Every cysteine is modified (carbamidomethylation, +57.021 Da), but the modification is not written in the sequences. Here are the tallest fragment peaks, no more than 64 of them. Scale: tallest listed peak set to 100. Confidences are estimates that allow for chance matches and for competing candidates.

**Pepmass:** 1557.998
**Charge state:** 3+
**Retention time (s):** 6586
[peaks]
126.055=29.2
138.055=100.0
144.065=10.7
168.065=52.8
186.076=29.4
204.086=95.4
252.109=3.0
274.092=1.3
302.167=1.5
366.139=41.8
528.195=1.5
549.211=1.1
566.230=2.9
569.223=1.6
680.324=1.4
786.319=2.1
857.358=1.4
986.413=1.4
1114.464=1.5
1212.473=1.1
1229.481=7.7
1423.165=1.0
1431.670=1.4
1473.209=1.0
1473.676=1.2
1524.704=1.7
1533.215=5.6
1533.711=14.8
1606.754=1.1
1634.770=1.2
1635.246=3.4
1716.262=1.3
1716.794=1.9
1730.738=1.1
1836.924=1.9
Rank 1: NHNAEGYAEQDPAFWGADSLLVNTSR carrying about 1810 Da of N-glycan of unsettled composition (0.90)
Explained peaks: {"b2": 252.109, "b5": 566.230, "b7": 786.319, "b8": 857.358, "b9": 986.413, "b10": 1114.464, "b11": 1229.481, "b15": 1730.738, "b5-17": 549.211, "b11-17": 1212.473, "oxonium HexNAc fragment": 138.055, "oxonium HexNAc fragment": 144.065, "oxonium HexNAc-2H2O": 168.065, "oxonium HexNAc-H2O": 186.076, "oxonium HexNAc": 204.086, "oxonium HexHexNAc": 366.139, "oxonium Hex2HexNAc": 528.195, "Y0^2": 1431.670, "Y1^2": 1533.215, "Y2^2": 1634.770, "Y1^2 isotope": 1533.711}

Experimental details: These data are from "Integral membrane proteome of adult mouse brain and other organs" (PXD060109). Sample: Mus musculus. Experimental condition: genotype: wild type; material: intestine; extract: integral membrane fraction (carbonate-extracted); time: adult. enzyme=trypsin.